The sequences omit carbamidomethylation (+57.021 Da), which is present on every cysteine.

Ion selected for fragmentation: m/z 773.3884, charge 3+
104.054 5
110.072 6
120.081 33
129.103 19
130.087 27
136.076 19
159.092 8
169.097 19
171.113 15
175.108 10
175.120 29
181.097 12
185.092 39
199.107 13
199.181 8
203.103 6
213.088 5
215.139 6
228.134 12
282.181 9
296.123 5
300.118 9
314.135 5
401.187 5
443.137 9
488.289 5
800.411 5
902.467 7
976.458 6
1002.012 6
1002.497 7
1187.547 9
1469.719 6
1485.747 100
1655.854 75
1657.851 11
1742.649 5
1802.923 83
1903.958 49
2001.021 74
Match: TTDPTFGLPAIWISEENRDR (prob. 0.90)
PTMs: none | Theoretical neutral mass: 2317.1339 Da | Error: +4.1 ppm | Share of listed intensity explained: 78% | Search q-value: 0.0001 | Source protein: Flagellar biosynthesis protein FlhA (flhA, A0A0B7H2X5)
Peak identities: 120.081 F immonium | 159.092 W immonium | 169.097 int. PA | 171.113 int. GL | 175.108 a2 | 175.120 y1 | 181.097 int. PT-18 | 185.092 b2-18 | 199.107 int. PT | 203.103 b2 | 213.088 int. DP | 282.181 int. LPA | 296.123 int. TDP-18 | 300.118 b3-18 | 314.135 int. TDP | 1187.547 y9-17 | 1485.747 y12 | 1655.854 y14 | 1802.923 y15 | 1903.958 y16 | 2001.021 y17

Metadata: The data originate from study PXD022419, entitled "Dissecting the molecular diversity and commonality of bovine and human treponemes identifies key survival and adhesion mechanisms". Recorded for this sample: material: cell pellet. Digestion: trypsin. The peptides were measured on Q Exactive.